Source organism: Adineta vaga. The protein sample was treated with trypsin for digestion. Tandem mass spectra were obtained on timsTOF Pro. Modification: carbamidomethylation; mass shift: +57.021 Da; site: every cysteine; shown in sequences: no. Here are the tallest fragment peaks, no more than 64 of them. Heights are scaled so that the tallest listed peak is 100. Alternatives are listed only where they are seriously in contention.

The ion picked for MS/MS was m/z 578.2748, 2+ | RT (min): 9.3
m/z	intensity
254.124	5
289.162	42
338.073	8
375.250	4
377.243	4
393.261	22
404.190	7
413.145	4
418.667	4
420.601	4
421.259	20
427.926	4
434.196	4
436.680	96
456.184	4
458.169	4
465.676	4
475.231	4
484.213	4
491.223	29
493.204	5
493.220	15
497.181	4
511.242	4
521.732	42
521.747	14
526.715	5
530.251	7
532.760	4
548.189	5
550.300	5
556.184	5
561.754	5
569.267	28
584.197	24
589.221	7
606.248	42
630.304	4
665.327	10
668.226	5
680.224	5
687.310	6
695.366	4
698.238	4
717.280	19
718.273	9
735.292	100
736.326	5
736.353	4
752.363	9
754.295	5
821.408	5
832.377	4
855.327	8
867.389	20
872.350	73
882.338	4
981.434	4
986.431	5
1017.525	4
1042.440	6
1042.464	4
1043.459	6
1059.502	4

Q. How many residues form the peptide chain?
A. Number of residues: 10.

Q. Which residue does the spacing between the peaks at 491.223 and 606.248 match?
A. The distance between the peaks is 115.025, which fits the residue mass of aspartate (D), 115.027.

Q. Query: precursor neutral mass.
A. First m/z − 1.00728, then × 2: 1154.535 Da.

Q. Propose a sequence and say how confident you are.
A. LGIHEDSN[Deamidated]NR (prob. 99%)

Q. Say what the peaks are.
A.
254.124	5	?
289.162	42	y2
338.073	8	?
375.250	4	?
377.243	4	?
393.261	22	a4
404.190	7	y3
413.145	4	?
418.667	4	?
420.601	4	?
421.259	20	b4
427.926	4	?
434.196	4	b8^2+
436.680	96	y7^2+
456.184	4	?
458.169	4	?
465.676	4	?
475.231	4	?
484.213	4	y8-H2O^2+
491.223	29	y4
493.204	5	?
493.220	15	y8^2+
497.181	4	?
511.242	4	?
521.732	42	y9^2+
521.747	14	?
526.715	5	?
530.251	7	?
532.760	4	?
548.189	5	?
550.300	5	b5
556.184	5	?
561.754	5	?
569.267	28	p-H2O^2+
584.197	24	?
589.221	7	y5-NH3
606.248	42	y5
630.304	4	?
665.327	10	b6
668.226	5	?
680.224	5	?
687.310	6	?
695.366	4	?
698.238	4	?
717.280	19	y6-H2O
718.273	9	y6-NH3
735.292	100	y6
736.326	5	?
736.353	4	?
752.363	9	b7
754.295	5	?
821.408	5	?
832.377	4	?
855.327	8	y7-NH3
867.389	20	b8
872.350	73	y7
882.338	4	?
981.434	4	b9
986.431	5	?
1017.525	4	?
1042.440	6	?
1042.464	4	y9
1043.459	6	?
1059.502	4	?